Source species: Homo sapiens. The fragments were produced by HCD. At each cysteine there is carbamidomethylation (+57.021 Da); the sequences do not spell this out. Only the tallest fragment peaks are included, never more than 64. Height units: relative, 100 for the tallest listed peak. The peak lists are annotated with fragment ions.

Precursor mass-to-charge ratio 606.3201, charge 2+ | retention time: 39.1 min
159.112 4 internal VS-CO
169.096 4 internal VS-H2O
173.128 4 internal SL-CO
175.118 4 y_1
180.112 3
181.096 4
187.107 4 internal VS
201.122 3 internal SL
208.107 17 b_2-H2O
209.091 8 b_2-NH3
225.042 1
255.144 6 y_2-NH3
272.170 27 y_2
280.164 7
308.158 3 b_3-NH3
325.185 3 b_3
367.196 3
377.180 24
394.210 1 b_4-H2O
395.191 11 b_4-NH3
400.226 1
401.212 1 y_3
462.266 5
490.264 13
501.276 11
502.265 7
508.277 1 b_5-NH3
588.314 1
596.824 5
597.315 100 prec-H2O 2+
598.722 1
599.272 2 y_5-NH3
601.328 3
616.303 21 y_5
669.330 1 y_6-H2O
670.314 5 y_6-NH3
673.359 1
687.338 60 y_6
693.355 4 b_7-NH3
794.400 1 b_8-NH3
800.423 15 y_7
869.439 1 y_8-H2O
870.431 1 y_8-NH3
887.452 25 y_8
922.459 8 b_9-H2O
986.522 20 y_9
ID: QPVSLANTQ[Deamidated]PR [moderate, 75%]; alternatively QPVSLAN[Deamidated]TQPR [very weak, 25%]
Same sequence; the site is what is uncertain.
Source protein: Zyxin (ZYX, Q15942); Protein positions: 243-253